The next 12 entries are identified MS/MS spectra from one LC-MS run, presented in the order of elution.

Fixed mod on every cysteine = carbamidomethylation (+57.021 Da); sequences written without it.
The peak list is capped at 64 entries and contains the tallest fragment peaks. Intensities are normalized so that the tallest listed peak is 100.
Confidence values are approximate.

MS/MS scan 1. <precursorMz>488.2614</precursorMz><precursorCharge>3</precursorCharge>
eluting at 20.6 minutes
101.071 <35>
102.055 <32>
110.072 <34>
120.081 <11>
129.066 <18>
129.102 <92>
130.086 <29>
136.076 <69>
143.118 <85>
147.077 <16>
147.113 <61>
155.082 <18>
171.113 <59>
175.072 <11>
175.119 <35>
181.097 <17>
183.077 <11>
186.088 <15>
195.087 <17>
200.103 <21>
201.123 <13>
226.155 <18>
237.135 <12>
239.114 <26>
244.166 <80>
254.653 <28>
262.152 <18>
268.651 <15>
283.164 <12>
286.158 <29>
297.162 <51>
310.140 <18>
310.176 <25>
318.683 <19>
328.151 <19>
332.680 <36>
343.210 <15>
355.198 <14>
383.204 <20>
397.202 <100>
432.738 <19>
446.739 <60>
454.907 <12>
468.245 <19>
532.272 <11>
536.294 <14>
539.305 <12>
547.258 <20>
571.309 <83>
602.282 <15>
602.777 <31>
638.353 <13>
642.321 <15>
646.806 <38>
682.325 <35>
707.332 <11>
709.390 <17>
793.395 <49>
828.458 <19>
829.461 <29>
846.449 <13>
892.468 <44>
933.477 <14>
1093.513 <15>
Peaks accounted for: 147.113 (y1+), 244.166 (y2+), 571.309 (y5+), 286.158 (y5++), 536.294 (b4+), 268.651 (b4++), 297.162 (b5++), 332.680 (b6++), 793.395 (b7+), 397.202 (b7++), 892.468 (b8+), 446.739 (b8++), 129.102 (y1-H2O+), 130.086 (y1-NH3+), 226.155 (y2-H2O+), 355.198 (y3-H2O+), 310.140 (int. PTE-H2O), 328.151 (int. PTE), 102.055 (imm. E), 110.072 (imm. H)
Plausible peptides:
1. LREHGAEVPTEPK, secure, 99%
From protein: EH domain-binding protein 1-like protein 1 (Ehbp1l1, Q99MS7)
Apparently also in the isolation window: VAAQCSHAAVSAYK (3+, m/z 488.24): 171.113 (b2+), 310.176 (y2+), 468.245 (y4+), 638.353 (y6+), 709.390 (y7+), 846.449 (y8+), 933.477 (y9+), 1093.513 (y10+)

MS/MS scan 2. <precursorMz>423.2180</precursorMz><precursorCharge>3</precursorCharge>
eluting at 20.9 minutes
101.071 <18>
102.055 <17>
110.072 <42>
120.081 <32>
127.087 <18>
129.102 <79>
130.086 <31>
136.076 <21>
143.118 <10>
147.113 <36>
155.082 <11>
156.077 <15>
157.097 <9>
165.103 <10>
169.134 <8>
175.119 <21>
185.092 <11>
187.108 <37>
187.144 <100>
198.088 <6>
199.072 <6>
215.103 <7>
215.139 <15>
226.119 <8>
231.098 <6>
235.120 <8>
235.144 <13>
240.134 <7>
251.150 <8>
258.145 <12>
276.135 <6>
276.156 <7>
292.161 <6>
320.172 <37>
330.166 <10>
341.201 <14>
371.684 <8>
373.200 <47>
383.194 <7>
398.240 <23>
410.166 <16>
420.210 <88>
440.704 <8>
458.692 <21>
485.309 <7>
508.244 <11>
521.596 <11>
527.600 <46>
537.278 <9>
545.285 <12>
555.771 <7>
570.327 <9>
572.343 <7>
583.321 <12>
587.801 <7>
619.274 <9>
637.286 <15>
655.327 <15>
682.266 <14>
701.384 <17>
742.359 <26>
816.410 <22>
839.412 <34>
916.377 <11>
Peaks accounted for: 175.119 (y1+), 655.327 (y5+), 742.359 (y6+), 371.684 (y6++), 839.412 (y7+), 420.210 (y7++), 215.139 (b2+), 330.166 (b3+), 276.135 (y4-NH3++), 187.144 (a2+), 101.071 (imm. Q), 110.072 (imm. H)
Plausible peptides:
1. TLDVPSSQQHR, secure, 99%
From protein: Unconventional myosin-IXb (Myo9b, Q9QY06)

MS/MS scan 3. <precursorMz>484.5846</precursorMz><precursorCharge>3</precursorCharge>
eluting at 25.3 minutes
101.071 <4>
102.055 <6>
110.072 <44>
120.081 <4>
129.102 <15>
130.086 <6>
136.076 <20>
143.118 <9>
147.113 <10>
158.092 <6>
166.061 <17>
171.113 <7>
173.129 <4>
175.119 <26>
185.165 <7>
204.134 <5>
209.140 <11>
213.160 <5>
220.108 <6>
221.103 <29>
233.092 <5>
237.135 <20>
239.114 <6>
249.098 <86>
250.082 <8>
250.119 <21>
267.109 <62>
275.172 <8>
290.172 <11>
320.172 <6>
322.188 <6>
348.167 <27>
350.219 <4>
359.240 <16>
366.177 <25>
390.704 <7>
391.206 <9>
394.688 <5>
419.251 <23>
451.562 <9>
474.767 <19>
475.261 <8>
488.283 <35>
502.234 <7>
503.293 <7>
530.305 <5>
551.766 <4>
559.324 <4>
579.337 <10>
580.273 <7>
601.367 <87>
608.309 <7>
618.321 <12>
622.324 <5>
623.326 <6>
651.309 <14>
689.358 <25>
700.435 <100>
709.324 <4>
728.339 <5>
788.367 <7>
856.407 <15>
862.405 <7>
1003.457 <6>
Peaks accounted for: 175.119 (y1+), 322.188 (y2+), 580.273 (y4+), 651.309 (y5+), 788.367 (y6+), 394.688 (y6++), 1003.457 (y8+), 502.234 (y8++), 551.766 (y9++), 608.309 (y10++), 451.562 (y11+++), 237.135 (b2+), 350.219 (b3+), 158.092 (y1-NH3+), 209.140 (a2+), 101.071 (imm. Q), 102.055 (imm. E), 110.072 (imm. H), 120.081 (imm. F)
Plausible peptides:
1. VHLVSQHAEEFR, secure, 99%
From protein: ATP-dependent RNA helicase DHX58 (Dhx58, Q99J87)
Apparently also in the isolation window: EHVIEALR (2+, m/z 483.77): 267.109 (b2+), 359.240 (y3+), 366.177 (b3+), 488.283 (y4+), 601.367 (y5+), 700.435 (y6+)

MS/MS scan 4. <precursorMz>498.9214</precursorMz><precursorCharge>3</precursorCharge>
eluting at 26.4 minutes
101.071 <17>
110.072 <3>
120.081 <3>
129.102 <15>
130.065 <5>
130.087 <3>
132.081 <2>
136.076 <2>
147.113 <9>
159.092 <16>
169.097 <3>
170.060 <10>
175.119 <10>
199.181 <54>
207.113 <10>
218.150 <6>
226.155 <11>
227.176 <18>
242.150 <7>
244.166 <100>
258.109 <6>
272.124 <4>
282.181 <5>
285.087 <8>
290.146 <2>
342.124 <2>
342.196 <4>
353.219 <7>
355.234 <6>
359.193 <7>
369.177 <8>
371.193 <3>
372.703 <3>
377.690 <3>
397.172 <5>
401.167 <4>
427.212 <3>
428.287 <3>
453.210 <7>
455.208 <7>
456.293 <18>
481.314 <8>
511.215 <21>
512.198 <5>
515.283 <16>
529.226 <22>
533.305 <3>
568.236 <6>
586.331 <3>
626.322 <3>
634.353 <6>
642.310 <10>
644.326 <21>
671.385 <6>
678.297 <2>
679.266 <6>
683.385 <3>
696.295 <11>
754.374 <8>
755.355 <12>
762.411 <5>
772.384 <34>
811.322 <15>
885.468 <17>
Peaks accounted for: 175.119 (y1+), 456.293 (y4+), 671.385 (y6+), 342.124 (b3+), 455.208 (b4+), 678.297 (b7-H2O+), 427.212 (a4+), 101.071 (imm. Q), 110.072 (imm. H)
Plausible peptides:
1. M(ox)HGLPGSQSQPALR, probable, 90%
Apparently also in the isolation window: ILQEGVDPK (2+, m/z 499.78): 147.113 (y1+), 227.176 (b2+), 244.166 (y2+), 355.234 (b3+), 359.193 (y3+), 515.283 (y5+), 644.326 (y6+), 772.384 (y7+), 885.468 (y8+)

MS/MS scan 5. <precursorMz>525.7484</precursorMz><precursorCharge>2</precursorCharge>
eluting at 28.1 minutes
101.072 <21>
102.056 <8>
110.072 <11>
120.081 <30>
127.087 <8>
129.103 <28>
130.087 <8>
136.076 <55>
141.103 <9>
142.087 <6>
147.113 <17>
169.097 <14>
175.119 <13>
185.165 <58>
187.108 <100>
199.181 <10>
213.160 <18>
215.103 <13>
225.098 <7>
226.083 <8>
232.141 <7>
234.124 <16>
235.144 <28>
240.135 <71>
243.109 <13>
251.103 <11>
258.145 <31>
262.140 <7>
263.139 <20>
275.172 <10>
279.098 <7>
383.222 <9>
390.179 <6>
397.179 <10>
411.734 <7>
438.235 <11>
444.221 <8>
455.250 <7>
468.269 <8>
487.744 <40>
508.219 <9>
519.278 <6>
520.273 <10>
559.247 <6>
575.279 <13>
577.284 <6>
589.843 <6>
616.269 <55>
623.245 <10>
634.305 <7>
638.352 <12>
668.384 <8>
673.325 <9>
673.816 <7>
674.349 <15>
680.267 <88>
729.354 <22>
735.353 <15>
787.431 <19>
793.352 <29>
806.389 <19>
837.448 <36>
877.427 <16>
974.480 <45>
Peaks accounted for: 175.119 (y1+), 232.141 (y2+), 508.219 (y4+), 623.245 (y5+), 680.267 (y6+), 793.352 (y7+), 397.179 (y7++), 258.145 (b3+), 444.221 (y4-CH4SO+), 559.247 (y5-CH4SO+), 616.269 (y6-CH4SO+), 729.354 (y7-CH4SO+), 240.135 (b3-H2O+), 102.056 (imm. E)
Plausible peptides:
1. GSLLGDM(ox)EGR, secure, 99%
From protein: E3 ubiquitin-protein ligase RNF213 (Rnf213, E9Q555)
Apparently also in the isolation window: DVQNFPAATDEKDK (3+, m/z 526.59): 147.113 (y1+), 215.103 (b2+), 262.140 (y2+), 519.278 (y4+), 634.305 (y5+), 735.353 (y6+), 806.389 (y7+), 877.427 (y8+), 974.480 (y9+)

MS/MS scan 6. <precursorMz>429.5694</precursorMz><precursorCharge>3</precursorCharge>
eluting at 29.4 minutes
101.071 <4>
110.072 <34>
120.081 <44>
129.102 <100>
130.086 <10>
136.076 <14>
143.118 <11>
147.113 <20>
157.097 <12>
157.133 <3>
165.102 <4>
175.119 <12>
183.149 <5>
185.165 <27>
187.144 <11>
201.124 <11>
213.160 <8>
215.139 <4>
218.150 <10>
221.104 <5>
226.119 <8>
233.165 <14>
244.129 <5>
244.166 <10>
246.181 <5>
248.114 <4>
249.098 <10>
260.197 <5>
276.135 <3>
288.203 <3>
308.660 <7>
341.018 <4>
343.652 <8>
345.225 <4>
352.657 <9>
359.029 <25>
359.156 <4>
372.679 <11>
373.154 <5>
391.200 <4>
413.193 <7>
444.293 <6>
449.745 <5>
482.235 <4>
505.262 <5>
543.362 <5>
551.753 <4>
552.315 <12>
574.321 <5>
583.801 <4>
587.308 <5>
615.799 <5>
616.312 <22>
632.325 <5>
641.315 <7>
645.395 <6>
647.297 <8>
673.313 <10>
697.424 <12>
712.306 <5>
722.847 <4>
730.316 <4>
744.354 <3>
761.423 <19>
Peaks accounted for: 147.113 (y1+), 246.181 (y2+), 761.423 (y7+), 449.745 (y8++), 587.308 (y10++), 129.102 (y1-H2O+), 130.086 (y1-NH3+), 697.424 (y7-CH4SO+), 505.262 (y9-NH3++), 233.165 (a2+), 413.193 (int. FQH), 101.071 (imm. Q), 110.072 (imm. H), 120.081 (imm. F)
Plausible peptides:
1. LFQHPSM(ox)AIVK, secure, 99%
From protein: DnaJ heat shock protein family (Hsp40) member C13 (Dnajc13, D4AFX7)

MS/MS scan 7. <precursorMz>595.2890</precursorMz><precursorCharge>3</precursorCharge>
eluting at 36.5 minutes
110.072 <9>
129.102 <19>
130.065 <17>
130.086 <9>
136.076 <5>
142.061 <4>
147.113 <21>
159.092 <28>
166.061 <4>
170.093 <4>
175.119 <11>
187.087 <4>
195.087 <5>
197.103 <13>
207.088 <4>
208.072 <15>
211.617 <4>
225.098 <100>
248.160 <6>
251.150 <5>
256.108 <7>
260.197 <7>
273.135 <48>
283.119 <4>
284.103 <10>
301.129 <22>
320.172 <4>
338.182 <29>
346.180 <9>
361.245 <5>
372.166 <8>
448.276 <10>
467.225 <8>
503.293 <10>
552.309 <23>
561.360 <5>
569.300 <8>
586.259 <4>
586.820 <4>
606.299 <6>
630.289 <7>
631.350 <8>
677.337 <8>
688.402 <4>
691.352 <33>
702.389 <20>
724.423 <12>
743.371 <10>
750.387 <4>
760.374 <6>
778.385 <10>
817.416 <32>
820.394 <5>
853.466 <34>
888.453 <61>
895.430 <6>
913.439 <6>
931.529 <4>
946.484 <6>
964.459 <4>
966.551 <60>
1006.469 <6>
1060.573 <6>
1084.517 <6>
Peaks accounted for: 175.119 (y1+), 338.182 (y2+), 691.352 (y5+), 346.180 (y5++), 820.394 (y6+), 1006.469 (y7+), 606.299 (b5+), 677.337 (b6+), 778.385 (b7+), 964.459 (b8+), 320.172 (y2-H2O+), 760.374 (b7-H2O+), 750.387 (a7+), 136.076 (imm. Y), 159.092 (imm. W)
Plausible peptides:
1. RFTSNATWEPQQYR, secure, 99%
From protein: Nitric oxide synthase, inducible (Nos2, P29477)
Apparently also in the isolation window: SHLEYLSTLK (2+, m/z 595.82): 147.113 (y1+), 225.098 (b2+), 260.197 (y2+), 361.245 (y3+), 448.276 (y4+), 467.225 (b4+), 561.360 (y5+), 630.289 (b5+), 724.423 (y6+), 743.371 (b6+), 853.466 (y7+), 966.551 (y8+)

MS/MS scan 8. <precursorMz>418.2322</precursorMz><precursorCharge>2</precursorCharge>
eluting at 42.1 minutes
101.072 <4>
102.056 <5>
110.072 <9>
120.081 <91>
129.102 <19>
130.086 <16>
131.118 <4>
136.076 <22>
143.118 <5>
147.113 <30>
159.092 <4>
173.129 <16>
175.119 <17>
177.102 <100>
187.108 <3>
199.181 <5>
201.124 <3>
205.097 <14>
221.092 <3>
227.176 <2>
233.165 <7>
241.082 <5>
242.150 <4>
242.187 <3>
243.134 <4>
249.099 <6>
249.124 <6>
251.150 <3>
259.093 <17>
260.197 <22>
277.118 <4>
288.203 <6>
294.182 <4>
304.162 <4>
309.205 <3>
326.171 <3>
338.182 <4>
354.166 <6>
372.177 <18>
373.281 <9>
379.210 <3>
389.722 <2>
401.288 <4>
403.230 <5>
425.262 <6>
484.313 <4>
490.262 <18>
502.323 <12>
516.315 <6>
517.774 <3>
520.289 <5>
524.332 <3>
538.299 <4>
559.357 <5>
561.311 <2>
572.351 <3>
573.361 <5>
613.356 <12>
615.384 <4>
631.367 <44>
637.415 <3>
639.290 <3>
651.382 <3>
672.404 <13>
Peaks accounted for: 147.113 (y1+), 260.197 (y2+), 373.281 (y3+), 502.323 (y4+), 631.367 (y5+), 389.722 (y6++), 205.097 (b2+), 129.102 (y1-H2O+), 130.086 (y1-NH3+), 242.187 (y2-H2O+), 484.313 (y4-H2O+), 613.356 (y5-H2O+), 177.102 (a2+), 199.181 (int. II-CO), 227.176 (int. II), 241.082 (int. EE-H2O), 243.134 (int. EI), 249.124 (int. FE-CO), 259.093 (int. EE), 277.118 (int. FE), 354.166 (int. EEI-H2O), 372.177 (int. EEI), 102.056 (imm. E), 120.081 (imm. F)
Plausible peptides:
1. GFEEIIK, secure, 99%

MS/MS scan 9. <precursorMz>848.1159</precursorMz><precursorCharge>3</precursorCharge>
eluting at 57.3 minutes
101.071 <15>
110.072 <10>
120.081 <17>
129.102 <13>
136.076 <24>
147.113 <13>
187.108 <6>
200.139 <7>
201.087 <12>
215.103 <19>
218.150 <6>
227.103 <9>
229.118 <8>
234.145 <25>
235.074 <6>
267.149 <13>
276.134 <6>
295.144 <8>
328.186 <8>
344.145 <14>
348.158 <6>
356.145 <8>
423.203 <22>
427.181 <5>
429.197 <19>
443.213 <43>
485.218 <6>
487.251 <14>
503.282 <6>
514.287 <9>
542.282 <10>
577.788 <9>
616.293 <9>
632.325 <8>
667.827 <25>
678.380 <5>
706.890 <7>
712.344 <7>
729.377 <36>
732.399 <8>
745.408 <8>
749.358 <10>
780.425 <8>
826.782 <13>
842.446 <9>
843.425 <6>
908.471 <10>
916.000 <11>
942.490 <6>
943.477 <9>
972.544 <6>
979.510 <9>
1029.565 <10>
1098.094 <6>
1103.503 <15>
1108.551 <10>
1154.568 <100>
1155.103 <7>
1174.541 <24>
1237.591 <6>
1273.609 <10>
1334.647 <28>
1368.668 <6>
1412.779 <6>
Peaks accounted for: 147.113 (y1+), 234.145 (y2+), 678.380 (y12++), 1412.779 (y13+), 706.890 (y13++), 780.425 (y14++), 916.000 (y17++), 972.544 (y18++), 1029.565 (y19++), 1098.094 (y20++), 732.399 (y20+++), 235.074 (b2+), 348.158 (b3+), 485.218 (b4+), 712.344 (b6+), 1155.103 (b21++), 129.102 (y1-H2O+), 1368.668 (b13-NH3+), 826.782 (p-CH4SO+++), 842.446 (p-NH3+++), 110.072 (imm. H), 120.081 (imm. F)
Plausible peptides:
1. M(ox)SLHNLATVFGPTLLRPSEVESK, probable, 90%
From protein: Active breakpoint cluster region-related protein (Abr, Q5SSL4)

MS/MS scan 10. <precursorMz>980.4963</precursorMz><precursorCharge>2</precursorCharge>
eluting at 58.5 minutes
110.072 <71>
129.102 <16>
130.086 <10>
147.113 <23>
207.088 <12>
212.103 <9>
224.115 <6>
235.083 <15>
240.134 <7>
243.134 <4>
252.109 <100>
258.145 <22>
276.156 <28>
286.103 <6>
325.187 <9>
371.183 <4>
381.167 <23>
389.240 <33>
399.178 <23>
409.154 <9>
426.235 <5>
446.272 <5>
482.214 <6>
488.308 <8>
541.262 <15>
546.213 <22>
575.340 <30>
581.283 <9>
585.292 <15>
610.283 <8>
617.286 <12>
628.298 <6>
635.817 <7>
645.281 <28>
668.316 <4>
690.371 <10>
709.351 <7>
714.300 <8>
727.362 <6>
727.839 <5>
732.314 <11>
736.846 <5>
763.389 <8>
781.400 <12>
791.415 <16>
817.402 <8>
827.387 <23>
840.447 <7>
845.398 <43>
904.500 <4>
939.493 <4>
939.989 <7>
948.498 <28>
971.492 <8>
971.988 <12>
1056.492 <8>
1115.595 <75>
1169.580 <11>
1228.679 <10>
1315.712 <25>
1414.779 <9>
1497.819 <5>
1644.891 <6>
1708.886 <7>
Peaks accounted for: 147.113 (y1+), 276.156 (y2+), 389.240 (y3+), 488.308 (y4+), 575.340 (y5+), 690.371 (y6+), 791.415 (y7+), 904.500 (y8+), 1115.595 (y10+), 1228.679 (y11+), 1315.712 (y12+), 1414.779 (y13+), 1708.886 (y15+), 252.109 (b2+), 399.178 (b3+), 546.213 (b4+), 645.281 (b5+), 732.314 (b6+), 845.398 (b7+), 1056.492 (b9+), 1169.580 (b10+), 585.292 (b10++), 635.817 (b11++), 736.846 (b13++), 129.102 (y1-H2O+), 130.086 (y1-NH3+), 258.145 (y2-H2O+), 1497.819 (y14-CH4SO+), 1644.891 (y15-CH4SO+), 235.083 (b2-NH3+), 381.167 (b3-H2O+), 482.214 (b4-CH4SO+), 581.283 (b5-CH4SO+), 668.316 (b6-CH4SO+), 714.300 (b6-H2O+), 781.400 (b7-CH4SO+), 827.387 (b7-H2O+), 727.839 (b13-H2O++), 224.115 (a2+), 371.183 (a3+), 617.286 (a5+), 817.402 (a7+), 948.498 (p-CH4SO++), 971.492 (p-H2O++), 971.988 (p-NH3++), 212.103 (int. PN), 243.134 (int. IE), 325.187 (int. LPN), 409.154 (int. NFM(ox)), 426.235 (int. PNIT), 541.262 (int. PNITD), 628.298 (int. PNITDS), 110.072 (imm. H)
Plausible peptides:
1. HNFM(ox)VSLPNITDSVIEK, secure, 99%
From protein: Interferon-inducible GTPase 1 (Iigp1, Q9QZ85)

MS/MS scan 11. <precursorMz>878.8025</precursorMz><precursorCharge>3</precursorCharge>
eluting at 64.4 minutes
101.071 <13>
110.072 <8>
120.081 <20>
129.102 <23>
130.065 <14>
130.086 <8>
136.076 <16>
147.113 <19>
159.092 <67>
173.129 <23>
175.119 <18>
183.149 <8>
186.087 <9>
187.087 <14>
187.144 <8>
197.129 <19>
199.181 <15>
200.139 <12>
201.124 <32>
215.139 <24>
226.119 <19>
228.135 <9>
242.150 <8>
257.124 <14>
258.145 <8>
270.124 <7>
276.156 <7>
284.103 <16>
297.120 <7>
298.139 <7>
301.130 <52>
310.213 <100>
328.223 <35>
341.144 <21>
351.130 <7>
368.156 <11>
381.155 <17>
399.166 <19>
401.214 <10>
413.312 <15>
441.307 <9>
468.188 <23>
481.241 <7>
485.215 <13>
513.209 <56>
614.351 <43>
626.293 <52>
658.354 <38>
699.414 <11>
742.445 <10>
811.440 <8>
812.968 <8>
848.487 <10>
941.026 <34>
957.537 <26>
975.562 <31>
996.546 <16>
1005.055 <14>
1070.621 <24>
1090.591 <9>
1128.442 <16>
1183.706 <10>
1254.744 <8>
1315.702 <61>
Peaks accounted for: 147.113 (y1+), 276.156 (y2+), 614.351 (y5+), 742.445 (y6+), 957.537 (y8+), 1070.621 (y9+), 1183.706 (y10+), 1254.744 (y11+), 812.968 (y14++), 848.487 (y15++), 941.026 (y17++), 1005.055 (y18++), 399.166 (b3+), 513.209 (b4+), 626.293 (b5+), 129.102 (y1-H2O+), 130.086 (y1-NH3+), 258.145 (y2-H2O+), 996.546 (y18-NH3++), 381.155 (b3-H2O+), 485.215 (a4+), 257.124 (int. GQA), 101.071 (imm. Q), 159.092 (imm. W)
Plausible peptides:
1. (pyro)-QTWNLQGQALEQAIISQKPQLEK, secure, 99%
From protein: Tyrosine-protein kinase SYK (Syk, P48025)

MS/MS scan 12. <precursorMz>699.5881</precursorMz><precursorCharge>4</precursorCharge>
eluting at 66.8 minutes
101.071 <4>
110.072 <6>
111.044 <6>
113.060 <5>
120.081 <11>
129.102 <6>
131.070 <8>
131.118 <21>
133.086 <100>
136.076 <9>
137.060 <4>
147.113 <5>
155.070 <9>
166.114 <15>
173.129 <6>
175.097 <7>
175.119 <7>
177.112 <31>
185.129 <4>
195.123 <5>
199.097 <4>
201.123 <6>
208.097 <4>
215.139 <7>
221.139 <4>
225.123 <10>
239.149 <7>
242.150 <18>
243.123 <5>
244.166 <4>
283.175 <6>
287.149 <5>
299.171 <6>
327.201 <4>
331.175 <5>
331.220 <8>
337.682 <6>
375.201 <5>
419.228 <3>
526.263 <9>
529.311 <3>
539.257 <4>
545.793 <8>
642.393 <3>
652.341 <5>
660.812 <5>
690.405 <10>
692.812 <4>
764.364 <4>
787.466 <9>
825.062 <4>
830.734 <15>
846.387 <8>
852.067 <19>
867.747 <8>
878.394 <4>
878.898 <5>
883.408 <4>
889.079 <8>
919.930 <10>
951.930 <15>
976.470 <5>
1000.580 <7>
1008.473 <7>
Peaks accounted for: 175.119 (y1+), 331.220 (y2+), 166.114 (y2++), 337.682 (y5++), 526.263 (y8++), 692.812 (y11++), 878.394 (y14++), 951.930 (y15++), 1008.473 (y16++), 852.067 (y21+++), 242.150 (b2+), 660.812 (y11-CH4SO++), 919.930 (y15-CH4SO++), 976.470 (y16-CH4SO++), 225.123 (b2-NH3+), 101.071 (imm. Q), 110.072 (imm. H), 120.081 (imm. F), 136.076 (imm. Y), 878.898 (y14++ isotope)
Plausible peptides:
1. LQSLSNHLFEELAM(ox)DVYDEVDRR, probable, 90%
From protein: ARF GTPase-activating protein GIT2 (Git2, Q9JLQ2)

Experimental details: Sampled organism(s): Mus musculus. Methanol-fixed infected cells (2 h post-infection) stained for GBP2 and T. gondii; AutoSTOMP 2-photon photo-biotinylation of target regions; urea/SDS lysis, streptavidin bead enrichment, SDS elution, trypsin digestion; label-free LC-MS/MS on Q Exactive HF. The sample: strain: T. gondii ME49 expressing GFP and luciferase; material: bone marrow-derived dendritic cells; treatment: Toxoplasma gondii infection; time: 2 h post-infection. The enzyme used for digestion was trypsin. The measurements used Q Exactive HF as the mass spectrometer and HCD for fragmentation.